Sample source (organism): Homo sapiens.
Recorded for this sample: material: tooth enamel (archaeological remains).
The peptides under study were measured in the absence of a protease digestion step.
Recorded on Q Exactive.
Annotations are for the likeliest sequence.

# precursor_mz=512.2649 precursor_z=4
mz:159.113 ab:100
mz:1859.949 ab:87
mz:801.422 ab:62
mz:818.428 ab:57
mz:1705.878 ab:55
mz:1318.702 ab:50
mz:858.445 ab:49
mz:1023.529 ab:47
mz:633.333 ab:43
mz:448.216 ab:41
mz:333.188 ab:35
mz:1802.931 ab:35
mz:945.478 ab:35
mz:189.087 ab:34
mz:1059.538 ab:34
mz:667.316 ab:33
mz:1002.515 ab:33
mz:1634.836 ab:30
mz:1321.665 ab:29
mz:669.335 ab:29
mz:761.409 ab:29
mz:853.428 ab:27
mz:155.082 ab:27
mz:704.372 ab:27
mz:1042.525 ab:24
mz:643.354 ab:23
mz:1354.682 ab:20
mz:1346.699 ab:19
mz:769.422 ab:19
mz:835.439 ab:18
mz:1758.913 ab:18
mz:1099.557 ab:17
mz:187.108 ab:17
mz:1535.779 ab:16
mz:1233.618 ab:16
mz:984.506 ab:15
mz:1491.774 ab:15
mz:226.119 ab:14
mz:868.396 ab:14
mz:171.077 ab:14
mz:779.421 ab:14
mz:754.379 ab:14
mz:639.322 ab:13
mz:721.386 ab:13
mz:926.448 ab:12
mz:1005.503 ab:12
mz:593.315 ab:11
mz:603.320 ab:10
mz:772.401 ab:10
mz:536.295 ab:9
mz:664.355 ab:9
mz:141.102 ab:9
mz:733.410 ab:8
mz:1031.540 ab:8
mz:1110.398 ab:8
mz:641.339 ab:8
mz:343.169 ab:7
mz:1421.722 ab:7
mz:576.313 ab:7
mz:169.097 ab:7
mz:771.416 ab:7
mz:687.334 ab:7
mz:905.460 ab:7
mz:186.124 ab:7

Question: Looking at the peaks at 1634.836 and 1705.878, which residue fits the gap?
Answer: Taking the difference yields 71.042, in agreement with alanine (A), residue mass 71.037.

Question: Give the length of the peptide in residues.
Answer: 23 residues in total.

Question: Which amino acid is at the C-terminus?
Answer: It is threonine (T).

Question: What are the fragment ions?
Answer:
155.082: internal GP
159.113: a_2
169.097: b_2-H2O
186.124: internal GK
187.108: b_2
226.119: b_3-H2O
333.188: y_3
448.216: y_4
536.295: internal PAGPRG
576.313: y_5
633.333: y_6
704.372: y_7
761.409: b_9-H2O
779.421: b_9
801.422: y_8
858.445: y_9
945.478: y_10
1023.529: prec^2
1042.525: y_11
1099.557: y_12
1634.836: y_18
1705.878: y_19
1802.931: y_20
1859.949: y_21

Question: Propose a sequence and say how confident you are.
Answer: SVGPAGPRGPAGPSGPAGKDGRT, 0.99

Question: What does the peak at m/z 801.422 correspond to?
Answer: m/z: 801.422 | Ion: y_8 | Description: the last 8 residues (PAGKDGRT), charge 1+

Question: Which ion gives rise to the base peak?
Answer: The annotation at m/z 159.113 is a_2, which stands for the first 2 residues (SV), charge 1+, minus CO.

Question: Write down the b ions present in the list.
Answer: b2 and b9.